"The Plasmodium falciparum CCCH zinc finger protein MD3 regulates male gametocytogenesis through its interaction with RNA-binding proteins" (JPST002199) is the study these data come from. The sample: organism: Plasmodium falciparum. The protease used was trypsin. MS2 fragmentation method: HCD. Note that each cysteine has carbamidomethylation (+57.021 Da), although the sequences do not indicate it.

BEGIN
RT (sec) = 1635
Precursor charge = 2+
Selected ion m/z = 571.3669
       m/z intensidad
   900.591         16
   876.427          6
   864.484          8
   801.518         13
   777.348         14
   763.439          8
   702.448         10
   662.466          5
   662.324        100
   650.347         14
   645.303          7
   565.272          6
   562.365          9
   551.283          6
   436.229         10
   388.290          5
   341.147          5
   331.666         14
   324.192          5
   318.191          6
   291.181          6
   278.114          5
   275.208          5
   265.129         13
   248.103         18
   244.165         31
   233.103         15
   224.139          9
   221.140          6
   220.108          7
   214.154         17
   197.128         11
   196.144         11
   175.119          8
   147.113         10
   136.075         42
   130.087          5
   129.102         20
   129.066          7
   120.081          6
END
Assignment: QIVVNSILKK, 99%
PTMs: none
Calculated monoisotopic mass: 1140.7230 Da
Mass error: -3.3 ppm
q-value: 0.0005
Measured neutral mass: 1140.719 Da
Residues whose order the peaks leave open: Q1-I2, N5-I7
Annotation:
129.102 → y(1)-H2O
130.087 → y(1)-NH3
147.113 → y(1)
214.154 → a(2)
224.139 → b(2)-H2O
275.208 → y(2)
324.192 → b(3)-NH3
388.290 → y(3)
562.365 → parent-H2O++
702.448 → y(6)
801.518 → y(7)
900.591 → y(8)